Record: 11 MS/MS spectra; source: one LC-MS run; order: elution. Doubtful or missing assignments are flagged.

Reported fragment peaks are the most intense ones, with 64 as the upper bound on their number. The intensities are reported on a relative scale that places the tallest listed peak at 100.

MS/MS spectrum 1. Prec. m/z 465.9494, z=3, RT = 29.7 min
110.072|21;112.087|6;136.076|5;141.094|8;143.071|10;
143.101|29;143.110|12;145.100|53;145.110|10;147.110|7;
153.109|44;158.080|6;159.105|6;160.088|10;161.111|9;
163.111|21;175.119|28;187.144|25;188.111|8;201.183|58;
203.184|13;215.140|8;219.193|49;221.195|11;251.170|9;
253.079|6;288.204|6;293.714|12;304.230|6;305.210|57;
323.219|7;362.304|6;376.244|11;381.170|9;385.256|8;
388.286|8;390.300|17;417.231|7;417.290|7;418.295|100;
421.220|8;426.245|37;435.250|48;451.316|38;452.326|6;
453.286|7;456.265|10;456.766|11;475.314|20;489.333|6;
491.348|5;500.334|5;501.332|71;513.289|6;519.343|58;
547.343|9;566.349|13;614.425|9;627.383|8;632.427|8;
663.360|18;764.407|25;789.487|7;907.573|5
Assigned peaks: 451.316 (y1+), 566.349 (y2+), 663.360 (y3+), 764.407 (y4+), 418.295 (b1+), 519.343 (b2+), 632.427 (b3+), 501.332 (b2-H2O+), 390.300 (a1+), 491.348 (a2+), 305.210 (cleaved tag)
Peptide candidates:
- [iTRAQ8plex]-ITITN[Ammonia-loss]DK[iTRAQ8plex] (confidence 0.75)
Observed mass: 1394.826 Da

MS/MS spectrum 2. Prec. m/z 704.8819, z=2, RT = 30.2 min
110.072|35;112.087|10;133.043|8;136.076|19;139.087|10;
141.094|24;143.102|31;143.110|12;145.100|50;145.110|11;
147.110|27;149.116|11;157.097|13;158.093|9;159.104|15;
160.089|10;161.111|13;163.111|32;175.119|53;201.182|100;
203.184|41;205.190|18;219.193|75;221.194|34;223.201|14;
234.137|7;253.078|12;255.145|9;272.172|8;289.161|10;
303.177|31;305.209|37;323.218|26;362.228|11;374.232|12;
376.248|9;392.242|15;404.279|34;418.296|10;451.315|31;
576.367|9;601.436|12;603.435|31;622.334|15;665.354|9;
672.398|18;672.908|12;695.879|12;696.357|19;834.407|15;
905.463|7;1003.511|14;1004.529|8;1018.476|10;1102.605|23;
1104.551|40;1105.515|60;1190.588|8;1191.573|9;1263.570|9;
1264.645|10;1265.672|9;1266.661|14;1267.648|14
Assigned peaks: 175.119 (y1+), 303.177 (y3+), 1003.511 (y9+), 665.354 (b3+), 158.093 (y1-NH3+), 695.879 (parent-H2O++), 696.357 (parent-NH3++), 112.087 (Imm-R-NH3), 133.043 (Imm-C(cam))
Peptide candidates:
- [iTRAQ8plex]-TC[Carbamidomethyl]VLVNDAGR (confidence 0.35)
Observed mass: 1407.749 Da

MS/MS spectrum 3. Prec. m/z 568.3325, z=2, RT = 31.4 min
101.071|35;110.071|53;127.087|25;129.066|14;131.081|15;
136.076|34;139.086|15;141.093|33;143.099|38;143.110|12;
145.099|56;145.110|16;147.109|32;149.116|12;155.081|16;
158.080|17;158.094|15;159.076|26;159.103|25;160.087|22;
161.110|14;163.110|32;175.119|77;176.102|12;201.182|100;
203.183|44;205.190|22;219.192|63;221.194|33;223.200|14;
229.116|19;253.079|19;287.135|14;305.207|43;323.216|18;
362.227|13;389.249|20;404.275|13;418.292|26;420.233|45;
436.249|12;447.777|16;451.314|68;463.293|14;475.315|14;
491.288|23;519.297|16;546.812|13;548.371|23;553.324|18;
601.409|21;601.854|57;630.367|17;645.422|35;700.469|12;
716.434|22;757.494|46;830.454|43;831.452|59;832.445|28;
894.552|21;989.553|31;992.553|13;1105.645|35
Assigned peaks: nothing assigned
Peptide candidates: none found
Observed mass: 1134.650 Da

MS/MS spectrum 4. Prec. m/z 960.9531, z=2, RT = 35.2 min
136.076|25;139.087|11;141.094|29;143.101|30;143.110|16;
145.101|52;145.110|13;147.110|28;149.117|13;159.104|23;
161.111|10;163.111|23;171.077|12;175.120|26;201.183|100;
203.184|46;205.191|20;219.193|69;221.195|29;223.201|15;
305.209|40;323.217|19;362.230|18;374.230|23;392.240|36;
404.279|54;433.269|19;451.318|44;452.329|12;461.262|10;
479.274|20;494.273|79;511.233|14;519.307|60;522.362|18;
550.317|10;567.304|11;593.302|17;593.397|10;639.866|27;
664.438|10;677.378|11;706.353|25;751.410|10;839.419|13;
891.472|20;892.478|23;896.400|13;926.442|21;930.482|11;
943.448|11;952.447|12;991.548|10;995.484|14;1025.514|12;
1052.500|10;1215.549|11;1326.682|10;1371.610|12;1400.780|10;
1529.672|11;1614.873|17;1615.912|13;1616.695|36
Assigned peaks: 175.120 (y1+), 494.273 (y4+), 706.353 (y6+), 926.442 (y8+), 1025.514 (y9+), 1371.610 (y12+), 1529.672 (y14+), 392.240 (b1+), 479.274 (b2+), 550.317 (b3+), 896.400 (b6+), 995.484 (b7+), 1052.500 (b8+), 1215.549 (b9+), 461.262 (b2-H2O+), 952.447 (parent-NH3++), 136.076 (Imm-Y)
Peptide candidates:
- [iTRAQ8plex]-SSAGC[Carbamidomethyl]EVGYPDAFTR (confidence 0.99)
Precursor error: -3.8 ppm
Observed mass: 1919.892 Da

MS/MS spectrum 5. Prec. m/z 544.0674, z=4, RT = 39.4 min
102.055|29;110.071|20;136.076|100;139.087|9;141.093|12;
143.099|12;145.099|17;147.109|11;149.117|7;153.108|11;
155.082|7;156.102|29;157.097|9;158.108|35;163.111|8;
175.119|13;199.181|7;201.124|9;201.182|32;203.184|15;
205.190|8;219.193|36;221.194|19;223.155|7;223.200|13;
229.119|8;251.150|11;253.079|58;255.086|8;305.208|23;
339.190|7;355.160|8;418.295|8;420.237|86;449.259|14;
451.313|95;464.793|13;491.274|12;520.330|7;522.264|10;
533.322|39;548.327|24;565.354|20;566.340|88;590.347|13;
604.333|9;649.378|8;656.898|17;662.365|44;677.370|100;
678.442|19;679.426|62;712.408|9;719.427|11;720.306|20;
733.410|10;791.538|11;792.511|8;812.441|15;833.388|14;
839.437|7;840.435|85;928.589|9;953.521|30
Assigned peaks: 451.313 (y1+), 565.354 (y2+), 678.442 (y3+), 791.538 (y4+), 928.589 (y5+), 464.793 (y5++), 656.898 (y9++), 420.237 (b1+), 533.322 (b2+), 662.365 (b3+), 733.410 (b4+), 548.327 (y2-NH3+), 712.408 (y10-NH3++), 812.441 (y12-NH3++), 102.055 (Imm-E), 110.071 (Imm-H)
Peptide candidates:
- [iTRAQ8plex]-DIEAQN[Deamidated]GVIHIINK[iTRAQ8plex] (confidence 0.85)
Precursor error: +1.9 ppm
Observed mass: 2172.240 Da

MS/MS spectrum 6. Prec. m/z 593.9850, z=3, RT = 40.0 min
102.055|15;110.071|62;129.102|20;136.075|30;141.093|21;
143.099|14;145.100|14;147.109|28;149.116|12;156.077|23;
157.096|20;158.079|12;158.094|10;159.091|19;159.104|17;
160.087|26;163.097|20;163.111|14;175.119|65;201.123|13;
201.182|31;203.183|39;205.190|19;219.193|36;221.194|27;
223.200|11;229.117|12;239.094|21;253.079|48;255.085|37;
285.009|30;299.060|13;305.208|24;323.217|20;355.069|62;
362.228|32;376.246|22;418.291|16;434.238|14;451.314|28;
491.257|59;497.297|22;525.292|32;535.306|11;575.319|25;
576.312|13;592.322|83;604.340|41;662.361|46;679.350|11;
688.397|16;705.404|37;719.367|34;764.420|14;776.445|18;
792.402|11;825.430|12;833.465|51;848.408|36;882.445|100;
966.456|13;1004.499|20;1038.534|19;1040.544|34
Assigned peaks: 175.119 (y1+), 434.238 (y4+), 491.257 (y5+), 604.340 (y6+), 719.367 (y7+), 848.408 (y8+), 1004.499 (y10+), 376.246 (b1+), 592.322 (b3+), 705.404 (b4+), 776.445 (b5+), 833.465 (b6+), 158.094 (y1-NH3+), 102.055 (Imm-E)
Peptide candidates:
- [iTRAQ8plex]-ASEIAGVEDLGTTGR (confidence 0.99)
Precursor error: +0.8 ppm
Observed mass: 1778.933 Da

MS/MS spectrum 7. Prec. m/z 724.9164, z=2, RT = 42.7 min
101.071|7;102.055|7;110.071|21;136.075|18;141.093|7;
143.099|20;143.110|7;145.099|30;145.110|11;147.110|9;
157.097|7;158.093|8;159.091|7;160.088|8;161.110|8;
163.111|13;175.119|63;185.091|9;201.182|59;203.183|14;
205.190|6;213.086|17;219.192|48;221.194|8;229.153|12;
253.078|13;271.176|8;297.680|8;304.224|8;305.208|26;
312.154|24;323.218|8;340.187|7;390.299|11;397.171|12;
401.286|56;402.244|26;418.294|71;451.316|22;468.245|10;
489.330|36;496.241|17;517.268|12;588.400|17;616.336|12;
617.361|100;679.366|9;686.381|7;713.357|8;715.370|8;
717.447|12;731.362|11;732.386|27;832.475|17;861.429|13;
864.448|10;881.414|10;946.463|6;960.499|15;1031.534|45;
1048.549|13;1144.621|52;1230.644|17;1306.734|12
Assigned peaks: 175.119 (y1+), 401.286 (y3+), 617.361 (y5+), 732.386 (y6+), 861.429 (y7+), 960.499 (y8+), 1031.534 (y9+), 418.294 (b1+), 489.330 (b2+), 588.400 (b3+), 717.447 (b4+), 832.475 (b5+), 1048.549 (b7+), 158.093 (y1-NH3+), 271.176 (y2-NH3+), 390.299 (a1+), 102.055 (Imm-E)
Peptide candidates:
- [iTRAQ8plex]-LAVEN[Deamidated]TDLLR (confidence 0.99)
Precursor error: -0.5 ppm
Observed mass: 1447.818 Da

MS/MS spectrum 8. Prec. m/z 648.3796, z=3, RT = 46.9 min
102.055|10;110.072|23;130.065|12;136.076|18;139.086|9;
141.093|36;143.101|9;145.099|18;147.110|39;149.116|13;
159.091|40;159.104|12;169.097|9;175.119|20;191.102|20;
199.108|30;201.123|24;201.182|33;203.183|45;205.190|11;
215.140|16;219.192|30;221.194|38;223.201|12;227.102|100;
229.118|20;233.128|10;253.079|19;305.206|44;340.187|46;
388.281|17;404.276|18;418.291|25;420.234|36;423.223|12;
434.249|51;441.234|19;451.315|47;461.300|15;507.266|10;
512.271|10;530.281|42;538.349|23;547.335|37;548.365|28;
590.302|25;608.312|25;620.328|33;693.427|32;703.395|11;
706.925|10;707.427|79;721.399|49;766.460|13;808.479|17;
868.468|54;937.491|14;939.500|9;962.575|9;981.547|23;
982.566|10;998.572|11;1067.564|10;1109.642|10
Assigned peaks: 191.102 (y2+), 530.281 (y5+), 962.575 (y6+), 420.234 (b1+), 507.266 (b2+), 608.312 (b3+), 721.399 (b4+), 868.468 (b5+), 981.547 (b6+), 707.427 (b7++), 512.271 (y5-H2O+), 590.302 (b3-H2O+), 703.395 (b4-H2O+), 340.187 (PEL internal), 441.234 (PELT internal), 102.055 (Imm-E)
Peptide candidates:
- [iTRAQ8plex]-DSTLFIK[iTRAQ8plex]PELTA (confidence 0.99)
Precursor error: -3.4 ppm
Observed mass: 1942.117 Da

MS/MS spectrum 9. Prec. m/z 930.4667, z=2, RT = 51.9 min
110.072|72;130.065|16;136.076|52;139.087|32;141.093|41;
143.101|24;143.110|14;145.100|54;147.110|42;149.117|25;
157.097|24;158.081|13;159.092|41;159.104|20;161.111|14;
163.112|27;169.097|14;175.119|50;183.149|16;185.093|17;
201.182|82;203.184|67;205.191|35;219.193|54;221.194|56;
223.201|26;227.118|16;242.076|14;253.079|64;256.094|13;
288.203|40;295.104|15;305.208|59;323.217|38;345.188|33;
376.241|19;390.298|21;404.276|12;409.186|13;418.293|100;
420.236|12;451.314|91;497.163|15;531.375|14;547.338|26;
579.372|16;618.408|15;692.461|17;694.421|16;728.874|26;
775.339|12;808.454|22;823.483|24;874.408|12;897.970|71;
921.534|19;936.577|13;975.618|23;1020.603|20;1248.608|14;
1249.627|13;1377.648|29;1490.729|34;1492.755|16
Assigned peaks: 175.119 (y1+), 409.186 (y3+), 418.293 (b1+), 547.338 (b2+), 808.454 (b4+), 921.534 (b5+), 1020.603 (b6+), 345.188 (y3-CH4SO+), 775.339 (y6-CH4SO+), 874.408 (y7-CH4SO+), 1248.608 (y10-CH4SO+), 1377.648 (y11-CH4SO+), 390.298 (a1+), 897.970 (parent-CH4SO++), 159.092 (Imm-W)
Peptide candidates:
- [iTRAQ8plex]-IEFNIVWEDM[Oxidation]SR as its M+1 isotope (confidence 0.99)
Observed mass: 1858.919 Da (M+1 peak)

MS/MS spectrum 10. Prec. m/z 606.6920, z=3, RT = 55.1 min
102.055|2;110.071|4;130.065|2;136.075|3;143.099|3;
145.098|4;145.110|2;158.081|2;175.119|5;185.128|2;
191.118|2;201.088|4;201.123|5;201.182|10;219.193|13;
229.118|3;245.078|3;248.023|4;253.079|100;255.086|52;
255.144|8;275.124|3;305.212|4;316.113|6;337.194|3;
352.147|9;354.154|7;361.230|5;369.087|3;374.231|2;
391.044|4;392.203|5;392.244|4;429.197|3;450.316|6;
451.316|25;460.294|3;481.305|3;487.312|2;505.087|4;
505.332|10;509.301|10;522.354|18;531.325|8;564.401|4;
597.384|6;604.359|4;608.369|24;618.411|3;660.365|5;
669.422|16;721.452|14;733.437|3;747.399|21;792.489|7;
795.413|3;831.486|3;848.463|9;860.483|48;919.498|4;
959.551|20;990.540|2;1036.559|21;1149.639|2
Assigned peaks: 451.316 (y1+), 522.354 (y2+), 669.422 (y3+), 509.301 (b2+), 608.369 (b3+), 721.452 (b4+), 792.489 (b5+), 1036.559 (b7+), 1149.639 (b8+), 505.332 (y2-NH3+), 481.305 (a2+), 316.113 (AED internal), 429.197 (LAED internal), 102.055 (Imm-E), 305.212 (cleaved tag)
Peptide candidates:
- [iTRAQ8plex]-GFVLAEDIFAK[iTRAQ8plex] (confidence 0.99)
Precursor error: -0.4 ppm
Observed mass: 1817.054 Da

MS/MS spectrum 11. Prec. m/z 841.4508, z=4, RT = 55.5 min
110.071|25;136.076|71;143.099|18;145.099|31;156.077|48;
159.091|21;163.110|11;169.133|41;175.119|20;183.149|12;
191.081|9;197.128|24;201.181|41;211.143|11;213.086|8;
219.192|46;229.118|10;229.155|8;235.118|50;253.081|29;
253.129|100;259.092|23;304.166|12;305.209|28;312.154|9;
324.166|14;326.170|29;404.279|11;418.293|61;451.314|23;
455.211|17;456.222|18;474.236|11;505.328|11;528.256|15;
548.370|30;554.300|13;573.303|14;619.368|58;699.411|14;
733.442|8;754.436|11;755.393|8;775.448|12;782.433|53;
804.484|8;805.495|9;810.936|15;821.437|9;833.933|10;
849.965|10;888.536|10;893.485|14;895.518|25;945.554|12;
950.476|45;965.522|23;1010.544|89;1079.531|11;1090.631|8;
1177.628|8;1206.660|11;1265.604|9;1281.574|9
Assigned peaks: 156.077 (y1+), 253.129 (y2+), 324.166 (y3+), 528.256 (y5+), 965.522 (y9+), 699.411 (y10++), 849.965 (y12++), 893.485 (y13++), 418.293 (b1+), 505.328 (b2+), 619.368 (b3+), 782.433 (b4+), 895.518 (b5+), 1010.544 (b6+), 1206.660 (b8+), 235.118 (y2-H2O+), 754.436 (a4+), 169.133 (PV-CO internal), 183.149 (PI-CO internal), 197.128 (PV internal), 211.143 (PI internal), 213.086 (DP internal), 229.118 (LD internal), 259.092 (EE internal), 312.154 (DPV internal), 326.170 (LDP internal), 455.211 (PVEE internal), 110.071 (Imm-H), 136.076 (Imm-Y), 159.091 (Imm-W)
Peptide candidates:
- [iTRAQ8plex]-LSNYLDPVEELSWDK[iTRAQ8plex]PIVQGFAPH (confidence 0.99)
Precursor error: -2.0 ppm
Observed mass: 3361.774 Da

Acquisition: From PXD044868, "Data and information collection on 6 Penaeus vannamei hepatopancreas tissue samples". Species sampled: Penaeus vannamei. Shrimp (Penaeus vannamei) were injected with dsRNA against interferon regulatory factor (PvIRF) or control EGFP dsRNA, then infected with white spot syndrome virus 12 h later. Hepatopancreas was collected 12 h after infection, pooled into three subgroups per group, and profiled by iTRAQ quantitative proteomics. Experimental condition: material: hepatopancreas; treatment: white spot syndrome virus infection; time: 12 h post infection. Cleaved with trypsin. Acquired on Q Exactive HF.